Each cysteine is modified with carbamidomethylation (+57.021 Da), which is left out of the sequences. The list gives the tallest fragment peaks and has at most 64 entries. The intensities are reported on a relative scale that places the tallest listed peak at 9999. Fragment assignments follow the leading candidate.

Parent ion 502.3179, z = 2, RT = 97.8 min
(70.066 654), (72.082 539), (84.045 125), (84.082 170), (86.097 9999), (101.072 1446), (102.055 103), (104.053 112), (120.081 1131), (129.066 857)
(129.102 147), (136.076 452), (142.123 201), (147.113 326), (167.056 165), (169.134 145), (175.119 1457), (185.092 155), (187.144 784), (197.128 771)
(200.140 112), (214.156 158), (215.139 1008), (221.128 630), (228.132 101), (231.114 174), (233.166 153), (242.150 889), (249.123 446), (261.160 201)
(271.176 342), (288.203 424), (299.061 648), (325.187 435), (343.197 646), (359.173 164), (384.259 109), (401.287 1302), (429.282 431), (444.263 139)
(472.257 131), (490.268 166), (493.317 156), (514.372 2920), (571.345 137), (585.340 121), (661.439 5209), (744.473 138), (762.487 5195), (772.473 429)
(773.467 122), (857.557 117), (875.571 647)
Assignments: y1 at 175.119, y2 at 288.203, y3 at 401.287, y4 at 514.372, y5 at 661.439, y6 at 762.487, y7 at 875.571, b2 at 129.066, b3 at 242.150, b4 at 343.197, b5 at 490.268, y2-17 at 271.176, y3-17 at 384.259, y6-18 at 744.473, y7-18 at 857.557, y7-18(2+) at 429.282, b4-18 at 325.187, b5-18 at 472.257, b6-18 at 585.340, a2 at 101.072, a3 at 214.156, precursor-18(2+) at 493.317, internal LT-28 at 187.144, internal LT-18 at 197.128, internal LT at 215.139, internal TF-28 at 221.128, internal TF-18 at 231.114, internal FI-28 at 233.166, internal TF at 249.123, internal FI at 261.160, L/I immonium at 86.097, F immonium at 120.081
Peptide: GALTFILLR, 0.99
Calculated mass: 1002.6226 Da
Mass error: -1.3 ppm
Residues whose order the peaks leave open: G1-A2

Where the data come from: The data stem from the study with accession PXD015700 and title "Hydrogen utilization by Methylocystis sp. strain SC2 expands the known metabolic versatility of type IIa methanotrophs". Species: Methylocystis hydrogenophila. Experimental condition: strain: SC2; material: cells. Proteolysis: trypsin. MS instrument: Q Exactive.